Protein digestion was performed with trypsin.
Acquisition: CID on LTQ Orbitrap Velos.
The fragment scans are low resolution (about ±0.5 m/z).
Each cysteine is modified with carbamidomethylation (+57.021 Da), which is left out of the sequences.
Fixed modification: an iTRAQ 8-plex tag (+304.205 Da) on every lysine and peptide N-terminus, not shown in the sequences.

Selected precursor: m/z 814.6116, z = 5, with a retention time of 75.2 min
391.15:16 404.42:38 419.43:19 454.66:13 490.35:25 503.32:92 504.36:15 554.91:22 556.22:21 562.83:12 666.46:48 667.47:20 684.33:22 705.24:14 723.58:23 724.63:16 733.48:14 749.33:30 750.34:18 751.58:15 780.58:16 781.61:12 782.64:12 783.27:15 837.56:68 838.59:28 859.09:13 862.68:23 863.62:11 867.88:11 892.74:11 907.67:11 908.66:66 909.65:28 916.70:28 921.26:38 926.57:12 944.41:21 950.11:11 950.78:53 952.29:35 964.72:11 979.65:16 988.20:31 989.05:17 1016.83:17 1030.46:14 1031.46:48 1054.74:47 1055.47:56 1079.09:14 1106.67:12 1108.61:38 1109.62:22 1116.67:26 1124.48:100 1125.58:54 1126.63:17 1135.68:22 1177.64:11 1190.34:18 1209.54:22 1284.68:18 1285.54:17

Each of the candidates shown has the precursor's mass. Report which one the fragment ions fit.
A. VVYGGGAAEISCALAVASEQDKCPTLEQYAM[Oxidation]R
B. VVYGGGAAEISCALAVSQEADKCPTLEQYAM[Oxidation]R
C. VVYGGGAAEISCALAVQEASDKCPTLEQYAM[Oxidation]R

Result: B, VVYGGGAAEISCALAVSQEADKCPTLEQYAM[Oxidation]R.

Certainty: 99%
Explained peaks:
y9 or y16++: 1124.48
b2: 503.32
b6: 837.56
b7: 908.66
b3: 666.46
y25+++: 1054.74
b1: 404.42
b9: 1108.61
y21+++: 921.26
y13++: 952.29
y23+++: 988.20
b6 isotope: 838.59
y12++: 916.70
b7 isotope: 909.65
b4: 723.58
b9 isotope: 1109.62
y5: 684.33
y18++: 1209.54
y4: 556.22
b3 isotope: 667.47
y10: 1284.68
y14++: 1016.83
y10 isotope: 1285.54
b5: 780.58
b8: 979.65
b2 isotope: 504.36
y11++: 859.09
y9++: 562.83
y7: 926.57
y9-H2O: 1106.67